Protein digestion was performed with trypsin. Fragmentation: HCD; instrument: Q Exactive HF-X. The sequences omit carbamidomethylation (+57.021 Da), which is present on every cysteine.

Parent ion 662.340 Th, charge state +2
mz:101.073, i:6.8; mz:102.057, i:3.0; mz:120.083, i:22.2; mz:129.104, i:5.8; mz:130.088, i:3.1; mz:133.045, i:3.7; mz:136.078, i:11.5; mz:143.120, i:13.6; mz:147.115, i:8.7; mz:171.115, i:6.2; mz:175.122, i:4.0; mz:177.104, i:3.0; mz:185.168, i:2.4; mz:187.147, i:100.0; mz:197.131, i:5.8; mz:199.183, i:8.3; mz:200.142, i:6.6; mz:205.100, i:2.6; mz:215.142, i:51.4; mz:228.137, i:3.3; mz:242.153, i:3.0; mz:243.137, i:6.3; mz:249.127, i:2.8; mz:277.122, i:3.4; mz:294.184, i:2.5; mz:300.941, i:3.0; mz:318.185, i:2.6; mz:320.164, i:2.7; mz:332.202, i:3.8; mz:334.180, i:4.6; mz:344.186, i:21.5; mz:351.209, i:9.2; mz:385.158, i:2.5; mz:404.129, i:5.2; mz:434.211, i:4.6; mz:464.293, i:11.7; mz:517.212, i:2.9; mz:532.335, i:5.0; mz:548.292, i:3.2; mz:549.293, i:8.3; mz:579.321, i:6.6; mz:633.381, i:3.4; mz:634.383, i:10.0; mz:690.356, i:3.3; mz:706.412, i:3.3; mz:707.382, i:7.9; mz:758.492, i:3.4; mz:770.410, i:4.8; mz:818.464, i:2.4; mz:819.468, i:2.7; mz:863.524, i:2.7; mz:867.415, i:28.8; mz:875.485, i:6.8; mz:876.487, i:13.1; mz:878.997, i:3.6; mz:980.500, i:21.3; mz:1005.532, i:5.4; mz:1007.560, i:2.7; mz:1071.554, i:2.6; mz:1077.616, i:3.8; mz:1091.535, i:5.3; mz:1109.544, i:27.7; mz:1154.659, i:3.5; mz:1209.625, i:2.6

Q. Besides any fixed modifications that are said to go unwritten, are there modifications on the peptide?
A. No modification to report.

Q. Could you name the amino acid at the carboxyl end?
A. Lysine, symbol K.

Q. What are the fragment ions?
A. immonium Q 101.073; immonium E 102.057; immonium F 120.083; y1-H2O 129.104; y1-NH3 130.088; immonium C(cam) 133.045; y1 147.115; internal-GF-CO 177.104; a2 187.147; b2-H2O 197.131; internal-GF 205.100; b2 215.142; internal-LE 243.137; y2 294.184; y3-NH3 334.180; b3 344.186; y3 351.209; internal-CQD 404.129; y7 2+ 434.211; y4 464.293; internal-ICQD 517.212; y5 579.321; y6-NH3 690.356; y6 707.382; y7 867.415; y8 980.500; y9-H2O 1091.535; y9 1109.544

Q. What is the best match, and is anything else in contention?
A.
* TLEICQDLGFK [90%]
Probably mixed in: LGFEGGQTPLFR/2 at m/z 661.36, with b2 171.115; y1 175.122; b3 318.185; y4 532.335; y5 633.381; y7 818.464; y8 875.485